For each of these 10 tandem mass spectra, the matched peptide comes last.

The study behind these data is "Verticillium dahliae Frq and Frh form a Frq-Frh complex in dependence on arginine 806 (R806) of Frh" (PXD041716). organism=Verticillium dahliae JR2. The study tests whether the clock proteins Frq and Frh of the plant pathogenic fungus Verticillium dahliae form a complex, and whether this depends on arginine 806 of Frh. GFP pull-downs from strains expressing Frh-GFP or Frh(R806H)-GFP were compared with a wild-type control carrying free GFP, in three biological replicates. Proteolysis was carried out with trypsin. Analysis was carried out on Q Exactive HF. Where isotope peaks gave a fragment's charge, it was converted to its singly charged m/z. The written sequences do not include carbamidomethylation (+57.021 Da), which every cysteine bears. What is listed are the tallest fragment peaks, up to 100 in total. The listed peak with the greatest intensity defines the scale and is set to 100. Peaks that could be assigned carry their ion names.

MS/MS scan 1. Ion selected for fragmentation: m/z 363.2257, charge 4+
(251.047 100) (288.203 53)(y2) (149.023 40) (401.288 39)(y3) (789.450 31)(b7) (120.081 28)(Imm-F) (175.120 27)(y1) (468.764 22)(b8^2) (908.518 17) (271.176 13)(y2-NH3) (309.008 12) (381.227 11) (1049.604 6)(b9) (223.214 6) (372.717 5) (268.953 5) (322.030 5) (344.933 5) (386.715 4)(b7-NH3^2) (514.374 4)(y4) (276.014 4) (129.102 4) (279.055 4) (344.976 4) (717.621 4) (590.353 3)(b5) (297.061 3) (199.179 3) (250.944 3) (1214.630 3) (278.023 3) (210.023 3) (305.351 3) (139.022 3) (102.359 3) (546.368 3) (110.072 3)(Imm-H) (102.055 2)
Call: AKRPHQAFLILR (0.99)

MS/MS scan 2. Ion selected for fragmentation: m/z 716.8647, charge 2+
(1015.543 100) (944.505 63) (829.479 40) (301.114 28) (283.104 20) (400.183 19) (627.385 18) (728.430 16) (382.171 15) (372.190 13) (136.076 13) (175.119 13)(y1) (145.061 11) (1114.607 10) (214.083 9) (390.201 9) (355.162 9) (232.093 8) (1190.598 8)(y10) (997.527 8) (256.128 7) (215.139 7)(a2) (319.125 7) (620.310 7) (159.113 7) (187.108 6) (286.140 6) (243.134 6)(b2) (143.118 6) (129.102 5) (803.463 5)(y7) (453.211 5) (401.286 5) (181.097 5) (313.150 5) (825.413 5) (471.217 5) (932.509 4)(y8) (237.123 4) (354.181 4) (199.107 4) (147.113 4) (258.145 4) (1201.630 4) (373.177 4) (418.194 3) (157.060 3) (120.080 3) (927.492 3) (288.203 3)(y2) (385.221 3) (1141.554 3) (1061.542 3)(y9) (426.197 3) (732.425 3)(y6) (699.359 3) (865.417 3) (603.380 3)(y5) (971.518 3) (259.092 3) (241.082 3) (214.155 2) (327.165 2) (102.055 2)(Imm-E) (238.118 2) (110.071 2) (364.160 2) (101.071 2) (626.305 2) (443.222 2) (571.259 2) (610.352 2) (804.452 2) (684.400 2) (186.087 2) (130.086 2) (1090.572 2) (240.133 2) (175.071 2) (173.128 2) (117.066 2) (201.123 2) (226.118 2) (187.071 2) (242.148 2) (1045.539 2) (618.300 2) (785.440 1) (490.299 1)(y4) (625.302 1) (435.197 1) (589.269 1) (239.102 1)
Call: IEEEEAELTTIR (0.90)
Protein's organism: Verticillium dahliae

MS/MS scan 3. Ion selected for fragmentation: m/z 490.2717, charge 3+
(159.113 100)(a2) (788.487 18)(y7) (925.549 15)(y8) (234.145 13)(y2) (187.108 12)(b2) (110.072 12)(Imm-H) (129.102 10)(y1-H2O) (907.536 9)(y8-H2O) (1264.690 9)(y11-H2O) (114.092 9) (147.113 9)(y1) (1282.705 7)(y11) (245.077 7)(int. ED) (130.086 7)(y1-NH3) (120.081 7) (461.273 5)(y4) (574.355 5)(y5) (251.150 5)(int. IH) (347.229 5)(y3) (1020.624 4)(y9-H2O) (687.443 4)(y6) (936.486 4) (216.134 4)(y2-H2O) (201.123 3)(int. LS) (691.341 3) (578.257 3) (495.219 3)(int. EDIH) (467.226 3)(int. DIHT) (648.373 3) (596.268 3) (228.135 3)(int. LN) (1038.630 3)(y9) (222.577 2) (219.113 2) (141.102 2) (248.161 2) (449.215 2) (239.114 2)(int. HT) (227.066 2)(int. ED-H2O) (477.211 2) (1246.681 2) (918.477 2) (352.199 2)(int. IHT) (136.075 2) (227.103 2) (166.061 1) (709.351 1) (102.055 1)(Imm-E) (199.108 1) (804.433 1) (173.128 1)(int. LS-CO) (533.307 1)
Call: SVEDIHTLLNLSK (0.99)
Protein's organism: Verticillium dahliae

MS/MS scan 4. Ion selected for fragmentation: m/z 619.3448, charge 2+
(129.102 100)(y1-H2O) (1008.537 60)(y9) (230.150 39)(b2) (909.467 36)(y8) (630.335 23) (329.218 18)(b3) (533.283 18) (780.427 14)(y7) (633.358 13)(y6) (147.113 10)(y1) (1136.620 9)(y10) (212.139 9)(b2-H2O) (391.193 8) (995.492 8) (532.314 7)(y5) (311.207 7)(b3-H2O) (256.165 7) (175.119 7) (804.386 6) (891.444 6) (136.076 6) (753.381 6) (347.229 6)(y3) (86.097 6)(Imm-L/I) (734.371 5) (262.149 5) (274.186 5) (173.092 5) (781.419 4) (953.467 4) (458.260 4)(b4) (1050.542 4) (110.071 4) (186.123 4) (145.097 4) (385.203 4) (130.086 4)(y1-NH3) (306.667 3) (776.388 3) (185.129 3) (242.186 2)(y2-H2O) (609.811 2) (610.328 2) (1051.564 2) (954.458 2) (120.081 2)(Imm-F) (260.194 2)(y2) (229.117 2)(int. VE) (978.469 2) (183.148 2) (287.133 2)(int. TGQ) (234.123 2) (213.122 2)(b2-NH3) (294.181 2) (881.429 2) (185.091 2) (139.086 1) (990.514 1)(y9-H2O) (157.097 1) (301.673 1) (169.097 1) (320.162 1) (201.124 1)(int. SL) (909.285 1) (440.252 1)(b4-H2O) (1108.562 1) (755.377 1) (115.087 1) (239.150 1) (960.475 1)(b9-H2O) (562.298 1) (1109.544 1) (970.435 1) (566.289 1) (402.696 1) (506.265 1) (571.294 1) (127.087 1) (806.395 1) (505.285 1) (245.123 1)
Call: TKVEFTGQSLK (0.99)
Protein's organism: Verticillium dahliae

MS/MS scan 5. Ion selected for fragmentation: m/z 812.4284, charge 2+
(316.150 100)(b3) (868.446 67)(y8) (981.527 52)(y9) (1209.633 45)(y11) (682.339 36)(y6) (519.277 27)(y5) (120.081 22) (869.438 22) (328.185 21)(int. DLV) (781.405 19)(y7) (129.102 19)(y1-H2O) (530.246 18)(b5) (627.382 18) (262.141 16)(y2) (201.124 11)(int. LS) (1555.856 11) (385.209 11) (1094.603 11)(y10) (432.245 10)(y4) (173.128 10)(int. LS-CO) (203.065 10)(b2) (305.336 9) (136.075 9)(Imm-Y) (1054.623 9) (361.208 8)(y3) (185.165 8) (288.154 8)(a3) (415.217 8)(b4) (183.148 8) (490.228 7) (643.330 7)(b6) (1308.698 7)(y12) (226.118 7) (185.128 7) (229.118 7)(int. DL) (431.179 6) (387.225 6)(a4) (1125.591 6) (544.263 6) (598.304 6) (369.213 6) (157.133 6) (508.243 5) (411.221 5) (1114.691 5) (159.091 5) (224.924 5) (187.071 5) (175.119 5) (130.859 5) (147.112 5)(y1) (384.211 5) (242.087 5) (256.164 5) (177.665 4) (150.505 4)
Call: SDLVDLLSVYSAVDK (0.99)

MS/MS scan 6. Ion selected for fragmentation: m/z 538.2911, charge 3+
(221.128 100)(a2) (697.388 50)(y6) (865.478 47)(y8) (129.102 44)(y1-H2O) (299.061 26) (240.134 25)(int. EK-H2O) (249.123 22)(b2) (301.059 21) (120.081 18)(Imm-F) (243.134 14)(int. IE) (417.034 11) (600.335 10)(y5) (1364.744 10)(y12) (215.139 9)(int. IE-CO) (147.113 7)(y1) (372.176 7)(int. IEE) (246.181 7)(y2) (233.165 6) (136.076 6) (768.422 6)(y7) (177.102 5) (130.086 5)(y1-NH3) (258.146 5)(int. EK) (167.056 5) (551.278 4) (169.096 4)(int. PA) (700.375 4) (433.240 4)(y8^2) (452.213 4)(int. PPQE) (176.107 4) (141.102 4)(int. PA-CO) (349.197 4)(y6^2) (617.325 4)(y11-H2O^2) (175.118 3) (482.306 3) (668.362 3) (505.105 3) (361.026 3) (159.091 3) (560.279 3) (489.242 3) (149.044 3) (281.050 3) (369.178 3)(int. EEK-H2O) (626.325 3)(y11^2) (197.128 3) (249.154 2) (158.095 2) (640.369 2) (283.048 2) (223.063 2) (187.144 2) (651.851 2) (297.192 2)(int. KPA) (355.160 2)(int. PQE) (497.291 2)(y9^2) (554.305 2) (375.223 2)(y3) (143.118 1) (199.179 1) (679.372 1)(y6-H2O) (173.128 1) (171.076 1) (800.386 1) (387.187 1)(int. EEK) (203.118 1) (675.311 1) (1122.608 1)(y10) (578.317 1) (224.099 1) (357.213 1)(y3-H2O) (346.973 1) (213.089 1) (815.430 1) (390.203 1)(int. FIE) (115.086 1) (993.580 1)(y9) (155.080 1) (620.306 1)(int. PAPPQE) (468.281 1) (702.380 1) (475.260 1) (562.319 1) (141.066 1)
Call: TFIEEKPAPPQEVK (0.99)
Protein's organism: Verticillium dahliae

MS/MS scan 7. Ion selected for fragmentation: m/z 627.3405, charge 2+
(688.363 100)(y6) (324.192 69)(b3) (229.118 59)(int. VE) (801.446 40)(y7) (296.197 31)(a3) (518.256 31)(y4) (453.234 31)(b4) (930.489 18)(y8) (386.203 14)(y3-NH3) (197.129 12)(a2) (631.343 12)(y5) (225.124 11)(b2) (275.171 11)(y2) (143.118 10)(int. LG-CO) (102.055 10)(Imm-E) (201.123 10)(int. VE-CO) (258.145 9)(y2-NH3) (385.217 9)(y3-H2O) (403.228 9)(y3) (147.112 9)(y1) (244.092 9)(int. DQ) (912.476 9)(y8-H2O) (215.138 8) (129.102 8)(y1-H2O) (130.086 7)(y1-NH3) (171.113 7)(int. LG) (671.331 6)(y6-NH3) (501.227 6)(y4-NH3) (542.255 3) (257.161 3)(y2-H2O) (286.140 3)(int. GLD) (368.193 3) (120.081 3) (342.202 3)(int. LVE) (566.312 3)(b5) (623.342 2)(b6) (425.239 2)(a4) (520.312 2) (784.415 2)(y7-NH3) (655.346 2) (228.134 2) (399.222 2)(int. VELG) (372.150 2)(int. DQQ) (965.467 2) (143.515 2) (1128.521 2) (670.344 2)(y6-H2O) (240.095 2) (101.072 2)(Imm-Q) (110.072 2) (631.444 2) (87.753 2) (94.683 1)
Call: (pyro)-QLVELGLDQQK (0.99)
Protein's organism: Verticillium dahliae

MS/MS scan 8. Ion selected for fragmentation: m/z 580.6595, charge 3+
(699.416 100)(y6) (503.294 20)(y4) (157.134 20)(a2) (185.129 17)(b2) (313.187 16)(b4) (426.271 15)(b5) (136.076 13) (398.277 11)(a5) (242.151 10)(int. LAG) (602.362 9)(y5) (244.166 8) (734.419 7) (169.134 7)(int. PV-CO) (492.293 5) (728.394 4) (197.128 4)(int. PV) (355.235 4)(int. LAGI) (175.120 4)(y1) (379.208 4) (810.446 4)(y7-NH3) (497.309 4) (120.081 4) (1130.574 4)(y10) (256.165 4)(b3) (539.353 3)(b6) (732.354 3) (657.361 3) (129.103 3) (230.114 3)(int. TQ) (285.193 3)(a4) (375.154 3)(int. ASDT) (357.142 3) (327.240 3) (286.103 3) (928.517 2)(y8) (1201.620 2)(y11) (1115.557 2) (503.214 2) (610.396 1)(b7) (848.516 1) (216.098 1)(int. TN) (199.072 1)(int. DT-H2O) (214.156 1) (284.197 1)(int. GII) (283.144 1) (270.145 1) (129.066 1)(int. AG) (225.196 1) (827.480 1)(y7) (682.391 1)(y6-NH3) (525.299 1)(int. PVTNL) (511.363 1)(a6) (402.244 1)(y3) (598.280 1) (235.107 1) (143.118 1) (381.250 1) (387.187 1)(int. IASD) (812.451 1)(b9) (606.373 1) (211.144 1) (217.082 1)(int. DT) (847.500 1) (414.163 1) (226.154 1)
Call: ALAGIIASDTQPVTNLR (0.99)
Protein's organism: Verticillium dahliae

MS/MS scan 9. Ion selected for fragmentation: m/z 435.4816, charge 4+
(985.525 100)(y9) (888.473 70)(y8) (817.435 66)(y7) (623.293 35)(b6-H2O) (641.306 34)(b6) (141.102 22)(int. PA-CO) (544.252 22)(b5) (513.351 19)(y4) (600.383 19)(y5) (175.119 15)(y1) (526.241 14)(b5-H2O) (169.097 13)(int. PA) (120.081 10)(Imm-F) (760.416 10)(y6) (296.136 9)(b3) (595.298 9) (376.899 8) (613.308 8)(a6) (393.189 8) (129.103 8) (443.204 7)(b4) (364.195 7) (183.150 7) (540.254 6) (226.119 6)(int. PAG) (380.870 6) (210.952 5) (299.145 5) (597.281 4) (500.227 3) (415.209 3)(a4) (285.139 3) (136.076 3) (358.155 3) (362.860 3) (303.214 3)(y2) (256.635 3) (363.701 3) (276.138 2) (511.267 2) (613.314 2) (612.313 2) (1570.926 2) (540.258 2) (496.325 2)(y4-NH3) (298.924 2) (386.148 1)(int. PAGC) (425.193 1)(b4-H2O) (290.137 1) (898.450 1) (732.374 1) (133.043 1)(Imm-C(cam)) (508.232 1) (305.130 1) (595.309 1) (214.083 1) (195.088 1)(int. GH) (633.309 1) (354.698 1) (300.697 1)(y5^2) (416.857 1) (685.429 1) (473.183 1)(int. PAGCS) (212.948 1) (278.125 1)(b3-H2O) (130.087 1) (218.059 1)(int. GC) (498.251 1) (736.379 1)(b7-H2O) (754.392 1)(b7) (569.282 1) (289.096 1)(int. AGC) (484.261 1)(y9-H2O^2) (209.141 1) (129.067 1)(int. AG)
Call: TGHFTPIPAGCSPLKR (0.99)

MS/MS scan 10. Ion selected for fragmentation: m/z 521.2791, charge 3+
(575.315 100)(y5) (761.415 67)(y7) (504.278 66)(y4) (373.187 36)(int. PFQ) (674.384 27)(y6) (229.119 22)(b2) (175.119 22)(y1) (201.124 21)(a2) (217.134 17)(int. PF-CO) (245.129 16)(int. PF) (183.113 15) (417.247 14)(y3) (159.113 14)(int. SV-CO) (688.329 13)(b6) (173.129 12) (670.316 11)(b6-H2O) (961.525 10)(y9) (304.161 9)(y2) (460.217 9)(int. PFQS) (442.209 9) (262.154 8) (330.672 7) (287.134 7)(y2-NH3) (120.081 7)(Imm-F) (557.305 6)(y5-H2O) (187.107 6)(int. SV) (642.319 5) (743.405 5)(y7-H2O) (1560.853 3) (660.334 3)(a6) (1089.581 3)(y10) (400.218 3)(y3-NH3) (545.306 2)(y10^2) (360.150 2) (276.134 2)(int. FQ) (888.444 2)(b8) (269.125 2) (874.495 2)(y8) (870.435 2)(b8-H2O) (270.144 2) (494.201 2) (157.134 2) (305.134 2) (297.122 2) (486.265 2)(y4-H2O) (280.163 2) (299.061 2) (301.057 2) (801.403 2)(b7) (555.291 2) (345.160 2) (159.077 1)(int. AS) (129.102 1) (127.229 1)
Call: LDPFQSLSVASIER (0.99)